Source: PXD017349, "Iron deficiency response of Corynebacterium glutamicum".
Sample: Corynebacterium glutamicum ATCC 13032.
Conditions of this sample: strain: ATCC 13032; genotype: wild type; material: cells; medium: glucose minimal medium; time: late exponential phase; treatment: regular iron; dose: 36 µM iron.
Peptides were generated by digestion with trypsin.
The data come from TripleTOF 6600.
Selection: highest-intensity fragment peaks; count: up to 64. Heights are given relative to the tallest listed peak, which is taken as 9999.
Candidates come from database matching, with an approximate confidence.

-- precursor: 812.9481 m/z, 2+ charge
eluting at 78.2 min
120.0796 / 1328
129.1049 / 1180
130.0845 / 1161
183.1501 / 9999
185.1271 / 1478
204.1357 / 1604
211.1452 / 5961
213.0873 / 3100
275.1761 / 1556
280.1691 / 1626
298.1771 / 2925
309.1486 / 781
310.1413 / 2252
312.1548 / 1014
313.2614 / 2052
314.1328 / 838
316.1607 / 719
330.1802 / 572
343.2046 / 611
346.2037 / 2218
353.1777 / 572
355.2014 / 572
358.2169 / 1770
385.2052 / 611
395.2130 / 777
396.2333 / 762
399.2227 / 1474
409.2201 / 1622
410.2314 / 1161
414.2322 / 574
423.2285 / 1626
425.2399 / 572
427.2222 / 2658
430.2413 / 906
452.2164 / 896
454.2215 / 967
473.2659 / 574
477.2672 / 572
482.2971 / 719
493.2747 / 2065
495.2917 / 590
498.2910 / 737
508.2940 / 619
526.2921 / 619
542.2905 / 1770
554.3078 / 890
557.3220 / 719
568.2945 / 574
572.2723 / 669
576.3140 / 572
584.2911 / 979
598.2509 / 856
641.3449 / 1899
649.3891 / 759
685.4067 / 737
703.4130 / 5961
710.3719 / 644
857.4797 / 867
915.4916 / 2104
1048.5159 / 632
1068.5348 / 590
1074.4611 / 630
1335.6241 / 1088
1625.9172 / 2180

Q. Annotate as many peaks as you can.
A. 120.0796 [F immonium]; 130.0845 [y1-NH3]; 185.1271 [b2]; 204.1357 [y2]; 275.1761 [y3]; 298.1771 [internal PLS]; 310.1413 [internal PDP]; 312.1548 [internal VPD]; 346.2037 [y4]; 482.2971 [b5]; 493.2747 [y5]; 703.4130 [y7]; 915.4916 [y9]

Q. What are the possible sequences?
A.
1. AIPLSEVPDPIFAAGK	0.99

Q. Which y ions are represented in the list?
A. y2, y3, y4, y5, y7 and y9.